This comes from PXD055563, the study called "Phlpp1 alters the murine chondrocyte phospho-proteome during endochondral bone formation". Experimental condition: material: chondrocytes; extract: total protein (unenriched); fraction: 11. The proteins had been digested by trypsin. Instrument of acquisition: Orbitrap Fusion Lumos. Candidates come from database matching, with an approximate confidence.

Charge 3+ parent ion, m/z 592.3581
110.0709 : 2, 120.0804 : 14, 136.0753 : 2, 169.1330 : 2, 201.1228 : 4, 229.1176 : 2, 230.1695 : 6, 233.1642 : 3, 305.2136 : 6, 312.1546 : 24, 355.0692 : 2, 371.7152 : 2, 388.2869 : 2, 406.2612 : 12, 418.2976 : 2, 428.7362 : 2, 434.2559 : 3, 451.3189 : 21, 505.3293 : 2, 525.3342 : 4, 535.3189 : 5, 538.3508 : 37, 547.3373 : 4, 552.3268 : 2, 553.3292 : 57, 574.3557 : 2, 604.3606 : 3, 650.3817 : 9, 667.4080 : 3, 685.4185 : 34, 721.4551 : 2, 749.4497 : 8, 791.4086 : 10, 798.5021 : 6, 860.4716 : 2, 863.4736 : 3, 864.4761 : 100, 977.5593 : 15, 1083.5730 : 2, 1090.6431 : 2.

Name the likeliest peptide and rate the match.
(tmtpro)-TFPVDILFSK(tmtpro)
Confidence: 99%
Other candidates: none

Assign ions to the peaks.
immonium F = 120.0804 | int. DI-CO = 201.1228 | int. DI = 229.1176 | cleaved tag = 305.2136 | int. PVD = 312.1546 | b1 = 406.2612 | y1 = 451.3189 | a2 = 525.3342 | b2-H2O = 535.3189 | y2 = 538.3508 | b2 = 553.3292 | b3 = 650.3817 | y3-H2O = 667.4080 | y3 = 685.4185 | a4 = 721.4551 | b4 = 749.4497 | y4 = 798.5021 | b5 = 864.4761 | b6 = 977.5593 | b7 = 1090.6431

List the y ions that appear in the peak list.
y1, y2, y3 and y4.

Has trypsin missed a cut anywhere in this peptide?
The peptide contains none.

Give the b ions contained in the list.
b1, b2, b3, b4, b5, b6 and b7.

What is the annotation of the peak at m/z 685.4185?
m/z 685.4185 is assigned as y3, that is, the last 3 residues (FSK), charge 1+.